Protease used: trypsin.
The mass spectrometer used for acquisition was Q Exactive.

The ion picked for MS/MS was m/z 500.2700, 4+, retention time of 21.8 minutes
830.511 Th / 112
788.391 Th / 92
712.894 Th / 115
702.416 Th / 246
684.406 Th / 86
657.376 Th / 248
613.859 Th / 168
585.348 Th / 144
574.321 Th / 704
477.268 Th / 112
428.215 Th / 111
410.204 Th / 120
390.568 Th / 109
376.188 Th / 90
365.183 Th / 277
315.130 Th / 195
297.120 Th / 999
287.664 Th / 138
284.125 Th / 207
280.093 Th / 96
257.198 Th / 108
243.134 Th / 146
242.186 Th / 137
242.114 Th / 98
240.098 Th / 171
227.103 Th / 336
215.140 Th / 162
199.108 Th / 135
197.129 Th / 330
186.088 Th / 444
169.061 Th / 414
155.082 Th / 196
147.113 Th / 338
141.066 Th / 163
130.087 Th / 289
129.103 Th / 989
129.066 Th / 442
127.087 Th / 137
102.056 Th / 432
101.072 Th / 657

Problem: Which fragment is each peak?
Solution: [(147.113, "y1"), (477.268, "y5"), (574.321, "y6"), (287.664, "y6²⁺"), (702.416, "y7"), (830.511, "y8"), (585.348, "y11²⁺"), (390.568, "y11³⁺"), (613.859, "y12²⁺"), (657.376, "y13²⁺"), (315.130, "b3"), (428.215, "b4"), (129.103, "y1-H2O"), (130.087, "y1-NH3"), (684.406, "y7-H2O"), (712.894, "y14-NH3²⁺"), (169.061, "b2-H2O"), (297.120, "b3-H2O"), (410.204, "b4-H2O"), (102.056, "a1"), (127.087, "int. GP-CO"), (155.082, "int. GP"), (186.088, "int. GQ"), (199.108, "int. PE-CO"), (215.140, "int. LE-CO"), (227.103, "int. PE"), (242.114, "int. SGP"), (242.186, "int. LK"), (243.134, "int. LE"), (257.198, "int. KK"), (284.125, "int. GPE"), (101.072, "Q immonium")]

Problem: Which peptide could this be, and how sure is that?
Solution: {"EGQLEQSGPELKKPGSSVK": "99%"}

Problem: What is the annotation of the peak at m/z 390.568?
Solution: The ion observed at m/z 390.568 is y11³⁺. It represents the last 11 residues (PELKKPGSSVK), charge 3+.